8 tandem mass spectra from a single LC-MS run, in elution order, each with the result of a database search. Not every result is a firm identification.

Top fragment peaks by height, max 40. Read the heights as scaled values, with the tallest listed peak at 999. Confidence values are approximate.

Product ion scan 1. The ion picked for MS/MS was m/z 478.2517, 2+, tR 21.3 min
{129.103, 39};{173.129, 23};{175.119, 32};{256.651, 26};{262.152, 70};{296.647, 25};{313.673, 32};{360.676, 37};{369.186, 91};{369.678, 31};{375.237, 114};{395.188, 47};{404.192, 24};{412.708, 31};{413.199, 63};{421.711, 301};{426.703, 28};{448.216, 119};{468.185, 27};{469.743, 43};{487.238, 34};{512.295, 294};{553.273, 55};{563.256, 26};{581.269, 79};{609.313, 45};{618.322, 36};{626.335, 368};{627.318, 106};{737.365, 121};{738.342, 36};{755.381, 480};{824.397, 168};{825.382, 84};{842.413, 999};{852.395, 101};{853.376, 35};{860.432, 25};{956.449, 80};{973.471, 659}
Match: LSQ(deam)NHISR, strong
Modified residues: deamidation on Q3
Species: Homo sapiens
Residues the ladder does not order: none
Fragment annotation:
173.129 a2
175.119 y1
256.651 y4^2
262.152 y2
313.673 y5^2
369.186 y6-18^2
369.678 y6-17^2
375.237 y3
412.708 y7-18^2
413.199 y7-17^2
421.711 y7^2
468.185 internal SQ(deam)NH
469.743 precursor-17^2
512.295 y4
553.273 a5
563.256 b5-18
581.269 b5
609.313 y5-17
626.335 y5
737.365 y6-18
755.381 y6
824.397 y7-18
825.382 y7-17
842.413 y7

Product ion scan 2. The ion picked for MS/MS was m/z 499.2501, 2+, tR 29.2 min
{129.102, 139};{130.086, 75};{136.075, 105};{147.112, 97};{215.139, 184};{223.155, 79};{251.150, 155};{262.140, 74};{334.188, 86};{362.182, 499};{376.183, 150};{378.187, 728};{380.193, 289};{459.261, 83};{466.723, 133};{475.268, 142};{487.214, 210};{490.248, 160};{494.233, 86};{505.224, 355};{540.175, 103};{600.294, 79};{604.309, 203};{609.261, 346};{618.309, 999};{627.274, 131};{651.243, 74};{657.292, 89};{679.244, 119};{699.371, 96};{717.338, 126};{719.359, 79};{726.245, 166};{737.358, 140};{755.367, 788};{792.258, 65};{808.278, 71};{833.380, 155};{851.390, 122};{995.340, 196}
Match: EIHLENN(deam)K, very strong
Modified residues: deamidation on N7
Species: Homo sapiens
Residues the ladder does not order: E1-I2
Fragment annotation:
129.102 y1-18
130.086 y1-17
147.112 y1
215.139 a2
223.155 internal IH-28
251.150 internal IH
262.140 y2
362.182 b3-18
376.183 y3
378.187 y6^2
380.193 b3
475.268 b4-18
487.214 y4-18
490.248 precursor-18^2
494.233 internal HLEN
505.224 y4
600.294 y5-18
604.309 b5-18
618.309 y5
737.358 y6-18
755.367 y6
833.380 b7-18
851.390 b7

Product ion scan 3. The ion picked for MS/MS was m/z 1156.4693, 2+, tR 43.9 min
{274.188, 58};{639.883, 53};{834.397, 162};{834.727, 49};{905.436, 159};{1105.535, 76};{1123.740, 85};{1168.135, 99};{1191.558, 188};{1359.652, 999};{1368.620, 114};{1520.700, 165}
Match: EQC(cam)TGGC(cam)C(cam)PASAQAGTGQ(deam)TDVR, weak
Fragment annotation:
274.188 y2
834.397 y8
905.436 y9
1191.558 y12
1359.652 y14

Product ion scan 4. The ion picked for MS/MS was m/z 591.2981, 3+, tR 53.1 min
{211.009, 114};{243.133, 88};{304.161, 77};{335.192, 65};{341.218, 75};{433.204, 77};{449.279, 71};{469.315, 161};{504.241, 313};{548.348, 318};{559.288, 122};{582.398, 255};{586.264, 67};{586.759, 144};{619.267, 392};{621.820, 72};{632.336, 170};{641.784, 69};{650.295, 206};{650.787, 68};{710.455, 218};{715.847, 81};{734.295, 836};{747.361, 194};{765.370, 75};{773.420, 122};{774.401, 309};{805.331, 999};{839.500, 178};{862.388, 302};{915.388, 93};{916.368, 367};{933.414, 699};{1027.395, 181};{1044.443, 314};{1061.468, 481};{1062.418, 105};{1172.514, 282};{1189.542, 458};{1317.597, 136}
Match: KIQVLQQ(deam)QADDAEER, strong
Modified residues: deamidation on Q7
Residues the ladder does not order: K1-V4, E14-R15
Fragment annotation:
304.161 y2
341.218 internal IQV
433.204 y3
469.315 b4
504.241 y4
582.398 b5
619.267 y5
710.455 b6
734.295 y6
805.331 y7
839.500 b7
915.388 y8-18
916.368 y8-17

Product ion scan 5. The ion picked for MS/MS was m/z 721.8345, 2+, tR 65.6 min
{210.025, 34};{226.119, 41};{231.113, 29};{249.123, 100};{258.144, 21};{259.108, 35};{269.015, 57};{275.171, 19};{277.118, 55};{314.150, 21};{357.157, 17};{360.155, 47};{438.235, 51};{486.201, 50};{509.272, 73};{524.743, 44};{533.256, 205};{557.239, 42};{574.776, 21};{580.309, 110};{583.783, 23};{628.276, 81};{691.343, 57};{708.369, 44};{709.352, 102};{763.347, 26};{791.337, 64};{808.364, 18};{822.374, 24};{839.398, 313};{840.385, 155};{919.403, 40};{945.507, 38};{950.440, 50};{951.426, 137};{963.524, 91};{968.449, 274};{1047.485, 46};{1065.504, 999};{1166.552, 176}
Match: EFTPQMQ(deam)AAYQK, moderate; alternatively EFTPQ(deam)MQAAYQK, very weak
Species: Homo sapiens
Fragment annotation for the leading candidate:
226.119 internal PQ
249.123 a2
258.144 y2-17
259.108 b2-18
275.171 y2
277.118 b2
357.157 internal PQM
360.155 b3-18
438.235 y3
486.201 internal PQMQ(deam)
509.272 y4
524.743 y9-17^2
533.256 y9^2
557.239 internal PQMQ(deam)A
574.776 y10-18^2
580.309 y5
583.783 y10^2
628.276 internal PQMQ(deam)AA
709.352 y6
840.385 y7
951.426 y8-17
968.449 y8
1065.504 y9
1166.552 y10

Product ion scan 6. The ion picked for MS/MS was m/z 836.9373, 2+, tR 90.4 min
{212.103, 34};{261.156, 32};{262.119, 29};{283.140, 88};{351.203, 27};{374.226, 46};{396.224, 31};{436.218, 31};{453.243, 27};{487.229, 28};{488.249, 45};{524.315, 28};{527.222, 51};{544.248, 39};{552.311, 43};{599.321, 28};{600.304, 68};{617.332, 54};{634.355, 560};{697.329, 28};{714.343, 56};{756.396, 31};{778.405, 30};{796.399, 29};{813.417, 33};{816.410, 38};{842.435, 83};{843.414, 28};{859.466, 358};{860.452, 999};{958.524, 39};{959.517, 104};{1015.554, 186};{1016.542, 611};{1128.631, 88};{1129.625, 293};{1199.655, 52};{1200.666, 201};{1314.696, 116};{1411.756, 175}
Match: FNPNAIGVPQ(deam)PYLNK, very strong
Modified residues: deamidation on Q10
Species: Homo sapiens
Residues the ladder does not order: F1-N2, P9-Q10, P11-L13, N14-K15
Fragment annotation:
212.103 internal NP
261.156 y2
262.119 b2
283.140 internal PNA
396.224 internal PNAI
453.243 internal PNAIG
488.249 internal PYLN
527.222 b5-17
544.248 b5
552.311 internal PNAIGV
600.304 internal PQ(deam)PYL
617.332 y5-17
634.355 y5
697.329 b7-17
714.343 internal PQ(deam)PYLN
796.399 b8-17
813.417 b8
860.452 y7
959.517 y8
1016.542 y9
1129.625 y10
1200.666 y11
1314.696 y12
1411.756 y13

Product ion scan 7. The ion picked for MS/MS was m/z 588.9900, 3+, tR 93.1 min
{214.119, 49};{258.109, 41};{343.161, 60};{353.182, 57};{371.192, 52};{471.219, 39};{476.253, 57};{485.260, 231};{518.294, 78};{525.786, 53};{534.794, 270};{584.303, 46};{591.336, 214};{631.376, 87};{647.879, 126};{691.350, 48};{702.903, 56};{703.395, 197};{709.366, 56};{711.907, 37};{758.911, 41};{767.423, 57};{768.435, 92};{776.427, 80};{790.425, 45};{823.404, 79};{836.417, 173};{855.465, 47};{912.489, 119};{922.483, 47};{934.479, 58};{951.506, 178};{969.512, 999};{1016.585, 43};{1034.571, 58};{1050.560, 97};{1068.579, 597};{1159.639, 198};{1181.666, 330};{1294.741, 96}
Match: (carb)-GLEQLLVGGSHLKENK, moderate
Fragment annotation:
214.119 b2
258.109 internal EQ
343.161 b3
353.182 internal LEQ-18
371.192 internal LEQ
471.219 b4
476.253 y9-18^2
485.260 y9^2
518.294 y4
525.786 y10-18^2
534.794 y10^2
584.303 b5
591.336 y11^2
631.376 y5
647.879 y12^2
702.903 y13-18^2
703.395 y13-17^2
711.907 y13^2
767.423 y14-18^2
768.435 y6
776.427 y14^2
855.465 y7
912.489 y8
951.506 y9-18
969.512 y9
1050.560 y10-18
1068.579 y10
1181.666 y11
1294.741 y12

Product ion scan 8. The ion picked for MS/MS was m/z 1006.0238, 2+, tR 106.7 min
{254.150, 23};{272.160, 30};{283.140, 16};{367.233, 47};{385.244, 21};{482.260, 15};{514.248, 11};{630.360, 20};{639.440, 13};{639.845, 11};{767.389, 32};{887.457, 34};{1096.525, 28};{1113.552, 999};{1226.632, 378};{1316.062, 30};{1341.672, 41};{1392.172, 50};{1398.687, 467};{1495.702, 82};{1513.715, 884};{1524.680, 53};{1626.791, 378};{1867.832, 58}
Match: GLTLLDGDLPEQEN(deam)VLQR, moderate; alternatively GLTLLDGDLPEQENVLQ(deam)R, very weak; alternatively GLTLLDGDLPEQ(deam)ENVLQR, very weak
Species: Homo sapiens
Fragment annotation for the leading candidate:
254.150 b3-18
272.160 b3
367.233 b4-18
385.244 b4
630.360 y5
767.389 b8-18
887.457 y7
1096.525 y9-17
1113.552 y9
1226.632 y10
1341.672 y11
1398.687 y12
1495.702 y13-18
1513.715 y13
1626.791 y14

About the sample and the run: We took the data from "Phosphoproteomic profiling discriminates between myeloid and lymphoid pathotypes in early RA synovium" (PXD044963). Taxonomy: Homo sapiens. Sample details: material: synovial tissue biopsy; clinical group: rheumatoid arthritis, myeloid pathotype; treatment: none (treatment-naive); extract: total proteome. For digestion, trypsin was used. Spectra were acquired on Q Exactive.